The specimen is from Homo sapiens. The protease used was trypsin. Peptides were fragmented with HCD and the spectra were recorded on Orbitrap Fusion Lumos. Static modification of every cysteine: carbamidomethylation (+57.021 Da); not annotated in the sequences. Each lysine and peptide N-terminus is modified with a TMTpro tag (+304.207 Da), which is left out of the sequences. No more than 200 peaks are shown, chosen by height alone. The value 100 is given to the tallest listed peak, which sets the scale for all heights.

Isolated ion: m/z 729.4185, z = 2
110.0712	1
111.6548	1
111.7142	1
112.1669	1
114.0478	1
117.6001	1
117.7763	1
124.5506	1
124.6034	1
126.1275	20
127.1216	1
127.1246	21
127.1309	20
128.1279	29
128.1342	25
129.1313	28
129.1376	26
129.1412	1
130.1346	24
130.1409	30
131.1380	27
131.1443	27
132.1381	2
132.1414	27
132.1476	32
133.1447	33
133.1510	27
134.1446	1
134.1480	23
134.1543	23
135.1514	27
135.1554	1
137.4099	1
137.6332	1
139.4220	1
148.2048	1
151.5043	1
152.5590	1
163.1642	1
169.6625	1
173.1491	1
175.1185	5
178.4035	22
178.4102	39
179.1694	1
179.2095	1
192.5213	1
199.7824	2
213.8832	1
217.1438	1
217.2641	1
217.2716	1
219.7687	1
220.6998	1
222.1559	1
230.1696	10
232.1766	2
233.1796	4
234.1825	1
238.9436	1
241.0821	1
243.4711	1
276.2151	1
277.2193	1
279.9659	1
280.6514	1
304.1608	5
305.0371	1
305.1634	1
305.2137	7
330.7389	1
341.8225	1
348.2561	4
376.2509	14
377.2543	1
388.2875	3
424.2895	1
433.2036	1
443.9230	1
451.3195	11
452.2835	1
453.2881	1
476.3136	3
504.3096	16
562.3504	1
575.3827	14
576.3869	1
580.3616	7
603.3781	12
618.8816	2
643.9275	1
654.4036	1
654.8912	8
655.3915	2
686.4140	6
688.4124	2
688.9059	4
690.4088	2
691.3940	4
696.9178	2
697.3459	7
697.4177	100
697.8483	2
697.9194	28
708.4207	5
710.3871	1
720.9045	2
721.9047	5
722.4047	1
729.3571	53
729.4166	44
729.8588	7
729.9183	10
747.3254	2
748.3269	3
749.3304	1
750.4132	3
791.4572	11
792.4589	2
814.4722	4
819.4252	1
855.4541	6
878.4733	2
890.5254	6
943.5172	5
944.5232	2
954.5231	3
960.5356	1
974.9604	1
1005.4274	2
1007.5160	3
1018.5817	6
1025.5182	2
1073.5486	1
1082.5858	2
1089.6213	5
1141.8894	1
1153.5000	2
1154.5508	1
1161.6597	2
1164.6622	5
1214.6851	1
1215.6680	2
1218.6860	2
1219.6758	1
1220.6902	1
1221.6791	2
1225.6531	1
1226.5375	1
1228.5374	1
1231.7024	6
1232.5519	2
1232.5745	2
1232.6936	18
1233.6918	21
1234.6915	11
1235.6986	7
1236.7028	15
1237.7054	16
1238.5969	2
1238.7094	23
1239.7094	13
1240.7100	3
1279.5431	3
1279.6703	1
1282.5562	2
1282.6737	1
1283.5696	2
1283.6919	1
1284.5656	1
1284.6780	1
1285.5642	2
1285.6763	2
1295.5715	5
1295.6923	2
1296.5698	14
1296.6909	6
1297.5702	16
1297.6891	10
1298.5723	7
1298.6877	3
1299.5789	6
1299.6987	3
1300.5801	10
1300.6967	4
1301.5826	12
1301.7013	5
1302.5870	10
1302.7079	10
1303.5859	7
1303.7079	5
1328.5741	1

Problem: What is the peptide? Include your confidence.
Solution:
  AQVM(ox)QEK (near certain)

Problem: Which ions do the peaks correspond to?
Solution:
m/z 697.42: parent-CH4SO(2+)
m/z 729.42: parent(2+)
m/z 133.14: reporter
m/z 132.15: reporter
m/z 130.14: reporter
m/z 128.13: reporter
m/z 129.13: reporter
m/z 697.92: parent-CH4SO(2+) isotope
m/z 135.15: reporter
m/z 132.14: reporter
m/z 133.15: reporter
m/z 131.14: reporter
m/z 131.14: reporter
m/z 129.14: reporter
m/z 128.13: reporter
m/z 130.13: reporter
m/z 134.15: reporter
m/z 134.15: reporter
m/z 127.12: reporter
m/z 127.13: reporter
m/z 126.13: reporter
m/z 504.31: b_2
m/z 575.38: a_3
m/z 376.25: b_1
m/z 603.38: b_3
m/z 451.32: y_1
m/z 791.46: y_4-CH4SO
m/z 729.92: parent(2+) isotope
m/z 580.36: y_2
m/z 305.21: intact tag
m/z 686.41: b_4-CH4SO
m/z 890.53: y_5-CH4SO
m/z 1018.58: y_6-CH4SO
m/z 855.45: y_4
m/z 708.42: y_3
m/z 943.52: b_6-CH4SO
m/z 691.39: y_3-NH3
m/z 348.26: a_1
m/z 814.47: b_5-CH4SO
m/z 1007.52: b_6
m/z 750.41: b_4
m/z 954.52: y_5
m/z 476.31: a_2
m/z 720.90: parent-NH3(2+)
m/z 878.47: b_5
m/z 944.52: b_6-CH4SO isotope
m/z 792.46: y_4-CH4SO isotope
m/z 690.41: y_3-H2O
m/z 132.14: reporter
m/z 1082.59: y_6
m/z 377.25: b_1 isotope
m/z 127.12: reporter
m/z 134.14: reporter
m/z 562.35: y_2-H2O
m/z 576.39: a_3 isotope
m/z 135.16: reporter
m/z 129.14: reporter